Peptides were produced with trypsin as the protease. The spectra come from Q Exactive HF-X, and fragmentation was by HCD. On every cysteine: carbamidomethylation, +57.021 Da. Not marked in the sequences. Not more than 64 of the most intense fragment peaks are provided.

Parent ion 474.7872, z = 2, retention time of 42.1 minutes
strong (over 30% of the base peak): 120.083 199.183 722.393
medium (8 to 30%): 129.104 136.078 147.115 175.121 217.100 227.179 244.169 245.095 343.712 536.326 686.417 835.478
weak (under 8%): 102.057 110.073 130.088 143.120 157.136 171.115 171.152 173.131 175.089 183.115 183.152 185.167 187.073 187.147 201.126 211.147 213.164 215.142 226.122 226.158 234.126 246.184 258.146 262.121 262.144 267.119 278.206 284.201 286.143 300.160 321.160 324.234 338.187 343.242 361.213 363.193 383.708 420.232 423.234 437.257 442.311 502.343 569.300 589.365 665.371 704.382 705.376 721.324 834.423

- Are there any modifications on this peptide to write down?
  Modifications to report: none.

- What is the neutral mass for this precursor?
  The value is 947.560 Da, the product of (m/z − 1.00728) and 2.

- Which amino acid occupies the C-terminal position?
  Residue: arginine (R).

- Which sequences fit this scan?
  LLGEVVYR - very high, 99%

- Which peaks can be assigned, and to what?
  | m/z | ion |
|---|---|
| 102.057 | immonium E |
| 136.078 | immonium Y |
| 143.120 | int. LG-CO |
| 171.115 | int. LG |
| 175.121 | y1 |
| 187.073 | int. GE |
| 199.183 | a2 |
| 227.179 | b2 |
| 284.201 | b3 |
| 286.143 | int. GEV |
| 300.160 | int. LGE |
| 321.160 | y2-NH3 |
| 338.187 | y2 |
| 420.232 | y3-NH3 |
| 437.257 | y3 |
| 536.326 | y4 |
| 665.371 | y5 |
| 704.382 | y6-H2O |
| 722.393 | y6 |
| 835.478 | y7 |